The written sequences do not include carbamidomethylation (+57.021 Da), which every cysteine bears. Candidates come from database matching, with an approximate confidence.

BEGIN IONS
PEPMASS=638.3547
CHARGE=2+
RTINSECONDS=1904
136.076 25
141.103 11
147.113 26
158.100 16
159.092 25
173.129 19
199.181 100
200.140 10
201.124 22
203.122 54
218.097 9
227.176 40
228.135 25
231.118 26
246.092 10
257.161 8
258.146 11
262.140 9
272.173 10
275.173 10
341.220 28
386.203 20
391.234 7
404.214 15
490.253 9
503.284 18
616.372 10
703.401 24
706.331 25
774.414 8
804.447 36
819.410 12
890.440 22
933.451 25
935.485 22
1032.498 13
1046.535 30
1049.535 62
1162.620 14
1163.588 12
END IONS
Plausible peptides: {"ILNMTSLVEQK": "firm, 99%"}
Monoisotopic mass: 1274.6904 Da; Precursor error: +3.5 ppm; Matched intensity: 63%; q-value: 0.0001; Residues the ladder does not order: none
Peak assignments: 147.113: y1, 173.129: internal SL-CO, 199.181: a2, 200.140: internal LN-CO, 201.124: internal SL, 218.097: internal NM-CO, 227.176: b2, 228.135: internal LN, 246.092: internal NM, 257.161: y2-H2O, 258.146: y2-NH3, 275.173: y2, 341.220: b3, 386.203: y3-H2O, 404.214: y3, 503.284: y4, 616.372: y5, 703.401: y6, 804.447: y7, 935.485: y8, 1032.498: y9-NH3, 1049.535: y9, 1162.620: y10

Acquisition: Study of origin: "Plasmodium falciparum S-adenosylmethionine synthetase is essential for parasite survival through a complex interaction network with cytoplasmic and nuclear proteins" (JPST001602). The sample: organism: Plasmodium falciparum; strain: NF54; extract: streptavidin pull-down of biotinylated proteins; method: nanoLC-MS/MS Orbitrap Exploris 480 DDA positive mode. The sample was digested using trypsin. Fragmented by HCD.